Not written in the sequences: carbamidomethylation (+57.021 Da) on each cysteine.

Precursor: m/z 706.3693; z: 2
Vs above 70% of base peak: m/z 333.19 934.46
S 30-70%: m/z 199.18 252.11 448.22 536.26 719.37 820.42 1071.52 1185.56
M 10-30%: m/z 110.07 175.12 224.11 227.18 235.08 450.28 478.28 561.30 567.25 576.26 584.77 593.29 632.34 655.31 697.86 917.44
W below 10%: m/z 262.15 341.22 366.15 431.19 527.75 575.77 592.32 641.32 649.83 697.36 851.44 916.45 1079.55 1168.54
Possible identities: {"IINHNTSAIN(deam)ASR": "very strong"}
Modifications: deamidation on N10; Formula: C58H98N20O21; Precursor mass error: +1.8 ppm; Share of listed intensity explained: 93%; Order taken from the database: none
Assigned peaks: {"110.07": "H immonium", "175.12": "y_1", "199.18": "a_2", "224.11": "internal NH-CO", "227.18": "b_2", "252.11": "internal NH", "262.15": "y_2", "333.19": "y_3", "341.22": "b_3", "366.15": "internal NHN", "431.19": "y_4-NH3", "448.22": "y_4", "450.28": "a_4", "478.28": "b_4", "527.75": "y_10-NH3 2+", "536.26": "y_10 2+", "561.30": "y_5", "584.77": "y_11-NH3 2+", "592.32": "b_5", "593.29": "y_11 2+", "632.34": "y_6", "641.32": "y_12-NH3 2+", "649.83": "y_12 2+", "697.36": "prec-H2O 2+", "697.86": "prec-NH3 2+", "719.37": "y_7", "820.42": "y_8", "851.44": "b_8", "916.45": "y_9-H2O", "917.44": "y_9-NH3", "934.46": "y_9", "1071.52": "y_10", "1079.55": "b_10", "1168.54": "y_11-NH3", "1185.56": "y_11"}

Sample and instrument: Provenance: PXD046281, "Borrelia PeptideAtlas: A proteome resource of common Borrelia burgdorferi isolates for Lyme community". Material from Borreliella burgdorferi was analysed. Sample details: run type: fraction series; strain: B31-5A4; extract: total proteome, high pH reversed-phase fractionation; fraction: fraction 13.